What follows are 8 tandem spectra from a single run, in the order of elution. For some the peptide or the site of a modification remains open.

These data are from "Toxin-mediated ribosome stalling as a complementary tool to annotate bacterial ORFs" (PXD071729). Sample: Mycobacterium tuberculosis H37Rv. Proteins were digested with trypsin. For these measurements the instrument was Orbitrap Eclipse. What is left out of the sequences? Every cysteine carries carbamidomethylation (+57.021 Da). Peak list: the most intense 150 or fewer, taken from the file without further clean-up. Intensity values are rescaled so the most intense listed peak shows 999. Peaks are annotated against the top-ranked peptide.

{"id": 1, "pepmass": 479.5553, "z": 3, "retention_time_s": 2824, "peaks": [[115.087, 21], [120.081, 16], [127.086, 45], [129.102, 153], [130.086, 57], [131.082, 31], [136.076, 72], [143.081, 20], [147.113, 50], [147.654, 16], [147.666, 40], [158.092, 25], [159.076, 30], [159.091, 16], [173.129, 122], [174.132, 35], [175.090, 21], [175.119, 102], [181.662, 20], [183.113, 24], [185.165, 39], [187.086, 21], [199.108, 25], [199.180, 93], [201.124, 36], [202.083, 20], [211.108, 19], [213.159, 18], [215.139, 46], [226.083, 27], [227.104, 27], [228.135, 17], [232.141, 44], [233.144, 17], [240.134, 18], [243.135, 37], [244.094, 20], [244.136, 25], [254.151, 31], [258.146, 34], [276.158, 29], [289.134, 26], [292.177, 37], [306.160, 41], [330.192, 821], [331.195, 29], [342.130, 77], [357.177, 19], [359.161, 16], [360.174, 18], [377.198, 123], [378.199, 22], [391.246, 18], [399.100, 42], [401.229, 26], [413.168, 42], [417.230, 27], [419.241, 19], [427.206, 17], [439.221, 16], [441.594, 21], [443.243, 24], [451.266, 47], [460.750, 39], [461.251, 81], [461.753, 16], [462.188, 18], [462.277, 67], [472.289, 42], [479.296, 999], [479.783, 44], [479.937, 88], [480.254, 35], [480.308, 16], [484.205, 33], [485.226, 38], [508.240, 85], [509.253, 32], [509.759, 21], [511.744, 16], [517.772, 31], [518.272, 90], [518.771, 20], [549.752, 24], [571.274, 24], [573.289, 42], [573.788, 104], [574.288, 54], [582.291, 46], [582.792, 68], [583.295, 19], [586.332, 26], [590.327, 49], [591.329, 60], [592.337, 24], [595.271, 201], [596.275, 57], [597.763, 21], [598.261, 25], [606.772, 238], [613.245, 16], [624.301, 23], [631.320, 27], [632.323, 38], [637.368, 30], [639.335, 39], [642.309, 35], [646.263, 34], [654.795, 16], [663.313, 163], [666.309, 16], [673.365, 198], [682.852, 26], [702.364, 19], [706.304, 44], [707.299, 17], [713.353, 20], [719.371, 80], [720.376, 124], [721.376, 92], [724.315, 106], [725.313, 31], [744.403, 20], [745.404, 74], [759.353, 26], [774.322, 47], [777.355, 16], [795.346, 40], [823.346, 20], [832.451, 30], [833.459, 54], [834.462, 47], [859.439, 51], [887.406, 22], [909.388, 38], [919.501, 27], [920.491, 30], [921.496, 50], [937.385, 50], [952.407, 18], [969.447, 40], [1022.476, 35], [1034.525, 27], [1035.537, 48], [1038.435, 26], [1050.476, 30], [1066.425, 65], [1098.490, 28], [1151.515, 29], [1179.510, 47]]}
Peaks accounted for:
y1 175.119
y2 306.160
y3 377.198
y4 508.240
y5 595.271
y6 724.315
y7 795.346
b5 571.274
b6 642.309
b7 713.353
b7^2+ 357.177
y1-NH3 158.092
y2-NH3 289.134
y3-NH3 360.174
y6-H2O 706.304
b4-NH3 439.221
b6-H2O 624.301
y3 13C 378.199
y5 13C 596.275
y6 13C 725.313
Leading candidate: TKPEDAAESMAMR - 90%
Modified residues: none; Elemental formula: C57H97N17O22S2; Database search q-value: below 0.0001

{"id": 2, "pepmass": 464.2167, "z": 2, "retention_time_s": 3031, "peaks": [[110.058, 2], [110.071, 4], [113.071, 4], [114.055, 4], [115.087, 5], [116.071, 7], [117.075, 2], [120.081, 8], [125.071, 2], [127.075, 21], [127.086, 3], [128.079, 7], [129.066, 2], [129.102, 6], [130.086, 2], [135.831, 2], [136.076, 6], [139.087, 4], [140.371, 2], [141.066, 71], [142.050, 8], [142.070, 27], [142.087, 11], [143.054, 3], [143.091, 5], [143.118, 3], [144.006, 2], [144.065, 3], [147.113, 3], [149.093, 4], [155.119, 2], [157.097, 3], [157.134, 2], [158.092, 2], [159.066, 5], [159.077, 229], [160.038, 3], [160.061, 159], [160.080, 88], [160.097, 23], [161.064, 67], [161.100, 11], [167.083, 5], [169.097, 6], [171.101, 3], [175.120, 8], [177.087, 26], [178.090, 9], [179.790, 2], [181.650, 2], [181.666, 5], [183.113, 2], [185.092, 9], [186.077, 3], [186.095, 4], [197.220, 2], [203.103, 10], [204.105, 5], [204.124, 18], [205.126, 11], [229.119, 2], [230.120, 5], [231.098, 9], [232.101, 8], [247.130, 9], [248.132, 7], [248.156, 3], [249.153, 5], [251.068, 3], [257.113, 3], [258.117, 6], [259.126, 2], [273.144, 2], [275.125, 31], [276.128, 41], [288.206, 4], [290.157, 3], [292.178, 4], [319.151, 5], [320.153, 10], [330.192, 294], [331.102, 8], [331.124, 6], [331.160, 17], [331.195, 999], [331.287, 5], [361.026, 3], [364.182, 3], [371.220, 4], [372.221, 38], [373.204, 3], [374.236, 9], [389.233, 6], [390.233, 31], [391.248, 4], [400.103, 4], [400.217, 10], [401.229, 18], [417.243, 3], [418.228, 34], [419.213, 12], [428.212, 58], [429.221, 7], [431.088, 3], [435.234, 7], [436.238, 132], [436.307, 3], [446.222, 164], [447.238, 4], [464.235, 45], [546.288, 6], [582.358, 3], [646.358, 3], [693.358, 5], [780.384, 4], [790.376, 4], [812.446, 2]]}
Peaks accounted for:
y1 175.120
y2 288.206
y3 417.243
y4 546.288
y5 693.358
y6 780.384
y1-NH3 158.092
y3-NH3 400.217
immonium F 120.081
Leading candidate: M(+15.99)SFEELR - 60%

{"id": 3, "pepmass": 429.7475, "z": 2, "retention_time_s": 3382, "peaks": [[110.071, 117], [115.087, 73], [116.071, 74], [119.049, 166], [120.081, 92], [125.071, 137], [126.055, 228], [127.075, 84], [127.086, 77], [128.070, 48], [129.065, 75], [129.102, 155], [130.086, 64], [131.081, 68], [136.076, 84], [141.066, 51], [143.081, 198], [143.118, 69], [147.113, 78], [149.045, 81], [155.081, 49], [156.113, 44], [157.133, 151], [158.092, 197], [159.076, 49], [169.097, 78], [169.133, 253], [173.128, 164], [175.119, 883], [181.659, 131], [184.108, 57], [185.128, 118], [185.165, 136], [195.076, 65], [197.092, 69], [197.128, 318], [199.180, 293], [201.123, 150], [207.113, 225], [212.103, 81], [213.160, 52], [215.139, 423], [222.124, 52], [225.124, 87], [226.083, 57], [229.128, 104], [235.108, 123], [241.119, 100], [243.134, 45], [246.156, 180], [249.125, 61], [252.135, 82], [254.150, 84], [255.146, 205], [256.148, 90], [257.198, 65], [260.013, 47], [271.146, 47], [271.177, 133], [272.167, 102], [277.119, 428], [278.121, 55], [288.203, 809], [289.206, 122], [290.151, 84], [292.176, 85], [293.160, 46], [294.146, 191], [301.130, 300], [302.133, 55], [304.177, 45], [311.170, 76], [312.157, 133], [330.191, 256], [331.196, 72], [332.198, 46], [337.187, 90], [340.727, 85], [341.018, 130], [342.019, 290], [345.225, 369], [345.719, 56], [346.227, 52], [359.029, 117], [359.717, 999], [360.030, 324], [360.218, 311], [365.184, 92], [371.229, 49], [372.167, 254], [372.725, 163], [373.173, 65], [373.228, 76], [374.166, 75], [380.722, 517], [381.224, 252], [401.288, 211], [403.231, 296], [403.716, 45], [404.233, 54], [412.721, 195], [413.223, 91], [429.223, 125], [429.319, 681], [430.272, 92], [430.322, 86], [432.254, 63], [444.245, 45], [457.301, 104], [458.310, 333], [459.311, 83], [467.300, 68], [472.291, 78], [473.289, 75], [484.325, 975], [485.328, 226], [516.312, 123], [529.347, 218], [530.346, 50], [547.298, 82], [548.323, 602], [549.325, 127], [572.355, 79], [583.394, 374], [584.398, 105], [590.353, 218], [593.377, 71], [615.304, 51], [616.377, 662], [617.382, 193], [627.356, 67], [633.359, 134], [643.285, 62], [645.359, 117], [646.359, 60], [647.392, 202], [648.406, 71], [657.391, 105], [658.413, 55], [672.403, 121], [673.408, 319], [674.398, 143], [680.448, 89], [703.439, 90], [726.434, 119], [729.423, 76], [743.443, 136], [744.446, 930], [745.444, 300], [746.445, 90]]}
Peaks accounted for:
y1 175.119
y2 288.203
y3 401.288
y4 548.323
y5 647.392
y6 744.446
y6^2+ 372.725
b2 212.103
b3 311.170
y1-NH3 158.092
y2-NH3 271.177
y4-CH4SO 484.325
y5-CH4SO 583.394
y6-CH4SO 680.448
y6-CH4SO^2+ 340.727
b2-NH3 195.076
b3-H2O 293.160
b3-NH3 294.146
a2 184.108
y2 13C 289.206
y6^2+ 13C 373.228
y4-CH4SO 13C 485.328
y4 13C 549.325
y5-CH4SO 13C 584.398
y6 13C 745.444
y6 13C2 746.445
Leading candidate: NPVM(+15.99)LIR - 99%
Modified residues: oxidation on M4; Elemental formula: C37H67N11O10S; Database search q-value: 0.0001

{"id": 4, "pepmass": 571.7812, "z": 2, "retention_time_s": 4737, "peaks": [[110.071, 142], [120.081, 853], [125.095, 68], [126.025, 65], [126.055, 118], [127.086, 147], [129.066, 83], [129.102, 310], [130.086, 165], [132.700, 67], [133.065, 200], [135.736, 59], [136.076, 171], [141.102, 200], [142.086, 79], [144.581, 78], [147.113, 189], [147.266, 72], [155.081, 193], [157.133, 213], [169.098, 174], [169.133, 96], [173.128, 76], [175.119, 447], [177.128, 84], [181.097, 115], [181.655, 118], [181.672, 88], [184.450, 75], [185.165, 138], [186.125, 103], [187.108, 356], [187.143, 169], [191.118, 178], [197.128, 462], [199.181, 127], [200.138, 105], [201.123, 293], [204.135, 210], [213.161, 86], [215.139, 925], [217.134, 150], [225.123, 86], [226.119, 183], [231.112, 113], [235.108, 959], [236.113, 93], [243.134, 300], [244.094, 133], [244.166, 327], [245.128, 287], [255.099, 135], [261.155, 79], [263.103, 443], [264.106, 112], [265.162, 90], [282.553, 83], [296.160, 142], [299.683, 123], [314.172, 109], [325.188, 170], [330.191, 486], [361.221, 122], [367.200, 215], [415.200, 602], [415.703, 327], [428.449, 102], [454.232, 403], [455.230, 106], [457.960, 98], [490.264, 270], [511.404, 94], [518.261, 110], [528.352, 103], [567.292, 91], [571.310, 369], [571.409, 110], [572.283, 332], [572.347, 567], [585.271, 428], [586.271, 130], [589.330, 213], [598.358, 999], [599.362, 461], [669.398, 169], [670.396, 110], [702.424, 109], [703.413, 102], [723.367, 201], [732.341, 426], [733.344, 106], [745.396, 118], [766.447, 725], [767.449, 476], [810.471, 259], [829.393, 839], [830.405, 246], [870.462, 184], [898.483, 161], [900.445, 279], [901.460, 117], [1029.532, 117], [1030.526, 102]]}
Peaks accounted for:
y1 147.113
y2 204.135
y3 367.200
y4 454.232
y5 585.271
y6 732.341
y7 829.393
y7^2+ 415.200
b2 243.134
b3 314.172
y1-H2O 129.102
y1-NH3 130.086
y2-H2O 186.125
y2-NH3 187.108
b2-H2O 225.123
b3-H2O 296.160
a2 215.139
immonium F 120.081
immonium Y 136.076
y7^2+ 13C 415.703
y5 13C 586.271
y6 13C 733.344
Leading candidate: EIAPFMSYGK - 99%
Modified residues: none; Elemental formula: C53H79N11O15S; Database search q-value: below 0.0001

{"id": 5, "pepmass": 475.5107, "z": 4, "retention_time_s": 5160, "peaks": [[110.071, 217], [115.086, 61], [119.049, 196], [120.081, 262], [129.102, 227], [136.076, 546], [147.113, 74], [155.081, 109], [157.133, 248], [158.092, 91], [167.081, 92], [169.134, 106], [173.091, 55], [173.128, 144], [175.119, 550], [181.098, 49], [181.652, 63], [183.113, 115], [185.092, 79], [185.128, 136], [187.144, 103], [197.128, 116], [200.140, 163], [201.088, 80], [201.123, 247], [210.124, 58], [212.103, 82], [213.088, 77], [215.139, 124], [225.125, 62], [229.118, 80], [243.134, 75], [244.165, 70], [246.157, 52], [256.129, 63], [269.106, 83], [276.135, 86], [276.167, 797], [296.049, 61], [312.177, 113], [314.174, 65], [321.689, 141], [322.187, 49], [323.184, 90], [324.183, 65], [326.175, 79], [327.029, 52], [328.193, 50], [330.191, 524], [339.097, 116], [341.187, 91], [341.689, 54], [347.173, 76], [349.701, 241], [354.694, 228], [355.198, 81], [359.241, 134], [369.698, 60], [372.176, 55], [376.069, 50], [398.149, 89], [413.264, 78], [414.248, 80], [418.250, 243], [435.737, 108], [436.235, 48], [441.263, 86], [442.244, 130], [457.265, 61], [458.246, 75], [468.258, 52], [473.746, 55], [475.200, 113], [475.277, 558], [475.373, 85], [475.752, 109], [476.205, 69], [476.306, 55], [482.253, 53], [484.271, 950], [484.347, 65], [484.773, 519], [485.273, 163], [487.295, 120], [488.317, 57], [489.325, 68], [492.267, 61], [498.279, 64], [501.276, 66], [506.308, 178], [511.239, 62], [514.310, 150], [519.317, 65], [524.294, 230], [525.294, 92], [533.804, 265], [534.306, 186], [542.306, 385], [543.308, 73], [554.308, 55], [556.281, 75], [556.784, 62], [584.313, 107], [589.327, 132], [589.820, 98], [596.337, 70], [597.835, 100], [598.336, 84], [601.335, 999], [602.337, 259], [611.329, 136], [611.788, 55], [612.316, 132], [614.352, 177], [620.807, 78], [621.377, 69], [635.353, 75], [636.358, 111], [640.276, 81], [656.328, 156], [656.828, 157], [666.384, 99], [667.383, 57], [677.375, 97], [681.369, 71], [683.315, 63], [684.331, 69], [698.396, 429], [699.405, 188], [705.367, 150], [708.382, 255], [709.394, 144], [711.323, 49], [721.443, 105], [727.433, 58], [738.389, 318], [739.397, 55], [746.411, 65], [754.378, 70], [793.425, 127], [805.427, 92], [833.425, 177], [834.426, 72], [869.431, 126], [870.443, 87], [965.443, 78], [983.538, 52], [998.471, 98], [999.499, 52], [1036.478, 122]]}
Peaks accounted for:
y1 175.119
y5^2+ 321.689
y7^2+ 435.737
y8^2+ 484.271
y8^3+ 323.184
y9^2+ 533.804
y10^2+ 597.835
b5 441.263
b6 542.306
b7 705.367
b8 833.425
y1-NH3 158.092
y4-H2O 525.294
y6-NH3 754.378
y10-NH3^2+ 589.327
b2-NH3^2+ 120.081
b6-H2O 524.294
b9-NH3^2+ 458.246
b12-NH3^2+ 620.807
a5 413.264
a6 514.310
a7 677.375
internal-VRPD 468.258
immonium Y 136.076
y7^2+ 13C 436.235
y8^2+ 13C 484.773
y8^2+ 13C2 485.273
y9^2+ 13C 534.306
b6 13C 543.308
y10^2+ 13C 598.336
b8 13C 834.426
Leading candidate: RVGGATYQVPVEVRPDR - 99%
Modified residues: none; Elemental formula: C82H135N27O25; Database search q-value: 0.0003
Likely also present: IAELEMHPLDTR [z=3] - b2 185.128, y2 276.167, b3 314.174, y5 601.335, y6 738.389, y7 869.431, y8 998.471

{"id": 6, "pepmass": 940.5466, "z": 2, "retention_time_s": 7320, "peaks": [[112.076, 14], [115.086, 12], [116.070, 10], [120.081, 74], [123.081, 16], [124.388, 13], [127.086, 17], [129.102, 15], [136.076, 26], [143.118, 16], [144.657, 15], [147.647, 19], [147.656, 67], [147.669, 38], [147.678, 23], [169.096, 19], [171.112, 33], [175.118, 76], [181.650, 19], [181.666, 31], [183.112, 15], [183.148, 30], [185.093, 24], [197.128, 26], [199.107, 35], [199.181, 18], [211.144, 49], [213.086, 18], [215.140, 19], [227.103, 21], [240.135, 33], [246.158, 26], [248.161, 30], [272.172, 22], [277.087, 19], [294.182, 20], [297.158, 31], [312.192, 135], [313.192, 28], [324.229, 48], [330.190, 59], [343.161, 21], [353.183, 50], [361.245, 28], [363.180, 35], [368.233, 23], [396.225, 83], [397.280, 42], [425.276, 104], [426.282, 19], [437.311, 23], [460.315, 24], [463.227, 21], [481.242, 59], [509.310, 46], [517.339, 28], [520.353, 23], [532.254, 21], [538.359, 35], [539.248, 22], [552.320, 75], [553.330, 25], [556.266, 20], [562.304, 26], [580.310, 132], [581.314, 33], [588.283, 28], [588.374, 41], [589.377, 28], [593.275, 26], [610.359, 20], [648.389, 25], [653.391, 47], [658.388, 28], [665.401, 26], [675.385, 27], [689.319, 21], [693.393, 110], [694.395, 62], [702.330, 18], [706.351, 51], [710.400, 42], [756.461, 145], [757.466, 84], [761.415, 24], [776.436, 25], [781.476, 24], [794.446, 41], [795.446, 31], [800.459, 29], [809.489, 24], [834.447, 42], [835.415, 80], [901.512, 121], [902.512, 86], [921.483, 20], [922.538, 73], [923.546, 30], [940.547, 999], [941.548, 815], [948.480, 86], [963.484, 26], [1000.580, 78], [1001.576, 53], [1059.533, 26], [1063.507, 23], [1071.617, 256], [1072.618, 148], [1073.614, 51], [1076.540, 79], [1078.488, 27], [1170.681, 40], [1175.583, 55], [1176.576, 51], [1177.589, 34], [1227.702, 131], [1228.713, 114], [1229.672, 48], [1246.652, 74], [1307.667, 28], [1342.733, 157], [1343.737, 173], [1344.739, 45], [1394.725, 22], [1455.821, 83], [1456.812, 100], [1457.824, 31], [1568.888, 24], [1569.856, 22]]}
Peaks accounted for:
y1 175.118
y6 658.388
y8 800.459
y9 901.512
y10 1000.580
y11 1071.617
y12 1170.681
y13 1227.702
y14 1342.733
y15 1455.821
y16 1568.888
b2 199.107
b3 312.192
b4 425.276
b5 538.359
b6 653.391
b7 710.400
y16-NH3^2+ 776.436
b3-H2O 294.182
b5-H2O 520.353
a2 171.112
a4 397.280
precursor^2+ 940.547
internal-PLL 324.229
internal-DGVA 343.161
internal-PLLL 437.311
b4 13C 426.282
y9 13C 902.512
y10 13C 1001.576
y11 13C 1072.618
y11 13C2 1073.614
y13 13C 1228.713
y14 13C 1343.737
y14 13C2 1344.739
y15 13C 1456.812
y15 13C2 1457.824
Leading candidate: TPLLLDGVAVTAAALVAER - 99%
Modified residues: none; Elemental formula: C84H146N22O26; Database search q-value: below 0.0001

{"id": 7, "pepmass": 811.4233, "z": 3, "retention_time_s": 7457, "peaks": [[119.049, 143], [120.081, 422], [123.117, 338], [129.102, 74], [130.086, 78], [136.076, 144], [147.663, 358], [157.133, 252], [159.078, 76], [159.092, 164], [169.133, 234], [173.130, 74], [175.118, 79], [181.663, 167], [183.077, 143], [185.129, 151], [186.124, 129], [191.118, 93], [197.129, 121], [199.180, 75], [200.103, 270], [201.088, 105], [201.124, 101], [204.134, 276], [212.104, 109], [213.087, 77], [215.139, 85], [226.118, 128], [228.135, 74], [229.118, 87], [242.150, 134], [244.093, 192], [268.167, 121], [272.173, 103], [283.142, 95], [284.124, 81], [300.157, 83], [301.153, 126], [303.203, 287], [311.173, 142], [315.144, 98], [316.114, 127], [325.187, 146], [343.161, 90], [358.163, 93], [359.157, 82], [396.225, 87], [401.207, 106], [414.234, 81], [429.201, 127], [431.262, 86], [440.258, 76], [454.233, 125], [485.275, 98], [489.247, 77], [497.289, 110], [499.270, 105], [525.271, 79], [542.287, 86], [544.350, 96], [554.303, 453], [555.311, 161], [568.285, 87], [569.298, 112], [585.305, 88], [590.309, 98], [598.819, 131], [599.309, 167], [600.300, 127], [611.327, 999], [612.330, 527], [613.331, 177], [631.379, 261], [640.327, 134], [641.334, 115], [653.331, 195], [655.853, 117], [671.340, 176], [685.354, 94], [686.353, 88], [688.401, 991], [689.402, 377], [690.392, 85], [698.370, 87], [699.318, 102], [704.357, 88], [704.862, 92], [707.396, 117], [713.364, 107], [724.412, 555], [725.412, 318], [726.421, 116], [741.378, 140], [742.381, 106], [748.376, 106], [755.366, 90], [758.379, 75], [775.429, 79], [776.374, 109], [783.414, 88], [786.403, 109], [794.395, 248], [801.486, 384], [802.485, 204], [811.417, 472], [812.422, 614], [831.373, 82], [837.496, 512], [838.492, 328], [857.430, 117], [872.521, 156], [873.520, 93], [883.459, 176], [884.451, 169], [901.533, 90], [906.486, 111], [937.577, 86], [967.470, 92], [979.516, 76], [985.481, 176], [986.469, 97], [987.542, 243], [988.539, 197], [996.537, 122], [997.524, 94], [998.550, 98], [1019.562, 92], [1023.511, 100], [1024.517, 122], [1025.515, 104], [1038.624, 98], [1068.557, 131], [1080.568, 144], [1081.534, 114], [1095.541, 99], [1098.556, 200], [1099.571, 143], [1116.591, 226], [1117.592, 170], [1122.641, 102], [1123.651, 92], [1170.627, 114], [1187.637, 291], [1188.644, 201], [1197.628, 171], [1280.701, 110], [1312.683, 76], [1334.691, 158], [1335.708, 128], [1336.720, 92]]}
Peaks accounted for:
y2 204.134
y3 303.203
y4 431.262
y5 544.350
y6 631.379
y7 688.401
y8 801.486
y9 872.521
y10 987.542
y11 1116.591
y12 1187.637
y13 1334.691
b2 200.103
b3 301.153
b4 414.234
b6 600.300
b7 671.340
b8 857.430
b9 985.481
b10 1098.556
y1-H2O 129.102
y1-NH3 130.086
y2-H2O 186.124
y10-H2O^2+ 485.275
y12-H2O^2+ 585.305
b2-NH3 183.077
b3-H2O 283.142
b3-NH3 284.124
b4-H2O 396.225
b7-H2O 653.331
b9-H2O 967.470
b10-H2O 1080.568
b10-NH3 1081.534
precursor^3+ 811.417
internal-AIG 242.150
internal-IDA 300.157
internal-AED 316.114
internal-TIDA 401.207
internal-EDAI 429.201
internal-AWQL 499.270
immonium F 120.081
immonium W 159.092
y7 13C 689.402
y8 13C 802.485
y9 13C 873.520
y10 13C 988.539
y11 13C 1117.592
y12 13C 1188.644
Leading candidate: AQTIDAAWQLFAEDAIGSLQVGK - 99%
Modified residues: none; Elemental formula: C109H170N28O35; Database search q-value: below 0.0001

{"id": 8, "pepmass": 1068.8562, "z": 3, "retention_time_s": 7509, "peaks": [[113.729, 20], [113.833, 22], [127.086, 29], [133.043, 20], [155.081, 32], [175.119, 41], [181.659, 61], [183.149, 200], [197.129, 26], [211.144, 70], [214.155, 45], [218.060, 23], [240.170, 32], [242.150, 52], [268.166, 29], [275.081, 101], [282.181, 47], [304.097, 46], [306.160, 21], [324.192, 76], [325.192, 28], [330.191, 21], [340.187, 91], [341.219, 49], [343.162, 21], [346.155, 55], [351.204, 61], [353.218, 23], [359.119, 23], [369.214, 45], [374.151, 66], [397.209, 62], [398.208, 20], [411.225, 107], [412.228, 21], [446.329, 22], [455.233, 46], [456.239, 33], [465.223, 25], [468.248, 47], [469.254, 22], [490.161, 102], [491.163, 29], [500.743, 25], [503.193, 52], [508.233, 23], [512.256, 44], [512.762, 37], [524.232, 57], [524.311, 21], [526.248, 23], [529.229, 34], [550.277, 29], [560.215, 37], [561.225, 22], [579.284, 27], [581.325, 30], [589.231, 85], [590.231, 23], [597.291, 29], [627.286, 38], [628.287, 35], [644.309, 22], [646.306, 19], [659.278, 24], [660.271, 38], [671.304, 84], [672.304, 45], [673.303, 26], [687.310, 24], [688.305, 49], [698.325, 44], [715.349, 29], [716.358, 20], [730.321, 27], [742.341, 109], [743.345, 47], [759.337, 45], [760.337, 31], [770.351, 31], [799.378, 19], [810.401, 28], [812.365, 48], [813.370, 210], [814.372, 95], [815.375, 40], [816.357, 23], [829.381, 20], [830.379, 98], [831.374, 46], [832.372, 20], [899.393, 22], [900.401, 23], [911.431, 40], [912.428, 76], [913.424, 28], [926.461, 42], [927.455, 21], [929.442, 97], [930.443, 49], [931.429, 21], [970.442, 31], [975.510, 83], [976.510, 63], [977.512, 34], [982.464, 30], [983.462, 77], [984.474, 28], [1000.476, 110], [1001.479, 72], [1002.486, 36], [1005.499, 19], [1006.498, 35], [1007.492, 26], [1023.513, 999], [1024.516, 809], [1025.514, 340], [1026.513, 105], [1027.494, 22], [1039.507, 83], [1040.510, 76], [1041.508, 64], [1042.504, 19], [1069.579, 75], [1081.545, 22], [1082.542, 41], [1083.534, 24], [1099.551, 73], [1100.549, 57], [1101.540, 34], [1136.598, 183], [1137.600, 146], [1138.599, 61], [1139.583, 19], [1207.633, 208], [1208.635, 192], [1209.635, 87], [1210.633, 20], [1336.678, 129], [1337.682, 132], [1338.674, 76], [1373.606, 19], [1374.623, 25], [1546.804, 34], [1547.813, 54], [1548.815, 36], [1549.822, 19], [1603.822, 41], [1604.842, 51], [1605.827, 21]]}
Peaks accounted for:
y1 175.119
y2 306.160
y4 524.232
y5 671.304
y6 742.341
y7 813.370
y8 926.461
y9 1023.513
y9^2+ 512.256
y10 1136.598
y11 1207.633
y12 1336.678
y14 1546.804
y15 1603.822
b2 242.150
b3 341.219
b6 644.309
b7 715.349
b8 830.379
b9 929.442
b10 1000.476
b11 1099.551
b14 1373.606
y9-H2O 1005.499
y9-NH3 1006.498
b3-NH3 324.192
b4-NH3 455.233
b6-NH3 627.286
b7-NH3 698.325
b8-H2O 812.365
b9-H2O 911.431
b10-H2O 982.464
b10-NH3 983.462
b11-H2O 1081.545
a2 214.155
internal-GP-CO 127.086
internal-GP 155.081
internal-PI-CO 183.149
internal-PI 211.144
internal-CG 218.060
internal-GPI 268.166
internal-CGG 275.081
internal-ALP 282.181
internal-MGD 304.097
internal-PIE 340.187
internal-GGVE 343.162
internal-PIAA 353.218
internal-GDAD 359.119
internal-VCGG 374.151
internal-EGPI 397.209
internal-PIEA 411.225
internal-PIEAL 524.311
immonium C(cam) 133.043
b3-NH3 13C 325.192
internal-PIEA 13C 412.228
y9^2+ 13C 512.762
y5 13C 672.304
y5 13C2 673.303
b7 13C 716.358
y6 13C 743.345
y7 13C 814.372
y7 13C2 815.375
b9 13C 930.443
b10-NH3 13C 984.474
b10 13C 1001.479
b10 13C2 1002.486
y9 13C 1024.516
y9 13C2 1025.514
y9 13C3 1026.513
b11 13C 1100.549
y10 13C 1137.600
y10 13C2 1138.599
y11 13C 1208.635
y11 13C2 1209.635
y11 13C3 1210.633
y12 13C 1337.682
y12 13C2 1338.674
y14 13C 1547.813
y14 13C2 1548.815
y14 13C3 1549.822
Leading candidate: QIVMGDADVAVCGGVEGPIEALPIAAFSMMR - 99%
Modified residues: only the fixed ones; Elemental formula: C138H226N36O43S4; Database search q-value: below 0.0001